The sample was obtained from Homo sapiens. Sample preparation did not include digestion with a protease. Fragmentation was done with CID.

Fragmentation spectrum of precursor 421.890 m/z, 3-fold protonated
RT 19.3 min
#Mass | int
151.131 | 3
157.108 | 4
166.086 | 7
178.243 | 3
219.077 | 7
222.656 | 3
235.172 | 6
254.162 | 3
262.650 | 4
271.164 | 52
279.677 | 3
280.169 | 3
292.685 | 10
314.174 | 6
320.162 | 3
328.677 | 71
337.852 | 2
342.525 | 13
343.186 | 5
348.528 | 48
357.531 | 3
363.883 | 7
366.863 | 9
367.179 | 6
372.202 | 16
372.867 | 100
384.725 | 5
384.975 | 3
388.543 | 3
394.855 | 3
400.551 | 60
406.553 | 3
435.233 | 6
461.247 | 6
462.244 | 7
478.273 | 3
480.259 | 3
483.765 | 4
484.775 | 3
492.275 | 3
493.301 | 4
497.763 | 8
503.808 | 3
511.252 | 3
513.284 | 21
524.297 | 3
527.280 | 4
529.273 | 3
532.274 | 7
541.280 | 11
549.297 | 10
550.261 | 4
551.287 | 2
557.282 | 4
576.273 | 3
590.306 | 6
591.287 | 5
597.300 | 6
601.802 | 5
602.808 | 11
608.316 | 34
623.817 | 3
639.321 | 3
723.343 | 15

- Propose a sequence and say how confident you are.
    RRLDDQRASF - 0.99

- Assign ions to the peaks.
  b2++ 157.108
y1 166.086
b4-NH3++ 262.650
b4++ 271.164
b5-NH3++ 320.162
b5++ 328.677
y4-H2O 462.244
y4 480.259
b8-NH3++ 497.763
b4-NH3 524.297
b9-NH3++ 541.280
y5-H2O 590.306
y5-NH3 591.287
y5 608.316
b5-NH3 639.321
y6 723.343

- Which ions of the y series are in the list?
  y1, y4, y5 and y6.